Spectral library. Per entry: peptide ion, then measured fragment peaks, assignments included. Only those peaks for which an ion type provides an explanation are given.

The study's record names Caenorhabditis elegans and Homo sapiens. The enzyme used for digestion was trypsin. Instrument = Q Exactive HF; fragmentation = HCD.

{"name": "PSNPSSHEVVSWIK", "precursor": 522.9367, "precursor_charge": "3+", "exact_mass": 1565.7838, "mz_values": [110.072, 129.103, 130.086, 147.113, 157.097, 159.091, 167.082, 185.092, 187.108, 202.082, 260.196, 274.119, 281.124, 299.138, 418.683, 446.278, 468.215, 499.275, 533.306, 538.227, 577.795, 632.371, 634.837, 637.297, 731.441, 735.377, 836.341, 860.483], "intensity_values": [86.36, 52.86, 61.81, 91.11, 54.75, 95.14, 21.60, 42.25, 23.43, 14.89, 27.59, 14.57, 23.95, 100.00, 35.27, 11.63, 12.95, 13.45, 18.55, 9.05, 9.19, 13.98, 46.34, 19.87, 20.91, 14.18, 9.10, 17.68], "label": ["imm. H", "y1-H2O", "y1-NH3", "y1", "a2", "imm. W", "b2-H2O", "b2", "int VS", "int SN", "y2", "int SW", "b3-H2O", "b3", "b8++", "y3", "b9++", "y8++", "y4", "int PSSHE", "y10-NH3++", "y5", "y11++", "int PSSHEV", "y6", "y13++", "b8", "y7"]}
ID confidence: 99%